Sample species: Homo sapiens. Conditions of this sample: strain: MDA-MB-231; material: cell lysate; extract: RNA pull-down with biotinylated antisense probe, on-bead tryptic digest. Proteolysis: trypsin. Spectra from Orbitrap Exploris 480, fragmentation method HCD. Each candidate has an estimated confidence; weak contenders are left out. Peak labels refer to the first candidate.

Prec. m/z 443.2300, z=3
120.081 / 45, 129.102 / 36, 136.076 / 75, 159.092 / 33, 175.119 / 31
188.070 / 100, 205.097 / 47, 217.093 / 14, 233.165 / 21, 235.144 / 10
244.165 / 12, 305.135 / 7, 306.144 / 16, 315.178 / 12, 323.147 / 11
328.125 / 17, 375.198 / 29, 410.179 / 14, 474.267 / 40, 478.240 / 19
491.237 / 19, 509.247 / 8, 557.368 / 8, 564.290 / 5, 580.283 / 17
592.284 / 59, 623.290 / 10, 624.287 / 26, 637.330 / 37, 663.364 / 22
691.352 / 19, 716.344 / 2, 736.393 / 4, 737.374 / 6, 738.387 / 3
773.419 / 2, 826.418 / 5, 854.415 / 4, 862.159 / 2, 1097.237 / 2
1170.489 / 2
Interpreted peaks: 175.119 -> y1 | 375.198 -> y3 | 474.267 -> y4 | 637.330 -> y5 | 736.393 -> y6 | 315.178 -> b3 | 478.240 -> b4 | 592.284 -> b5 | 691.352 -> b6 | 854.415 -> b7 | 564.290 -> a5 | 826.418 -> a7 | 136.076 -> Y immonium
Suggested sequence: RSAYNVYVAER
P(correct): 99%
PTMs: none
Formula: C58H90N18O18
Precursor error: +0.1 ppm
Intensity explained: 40%
From protein: Transcription factor A, mitochondrial (TFAM, Q00059)
Protein positions: 159-169
Organism: Homo sapiens
Specificity: one end was not made by the enzyme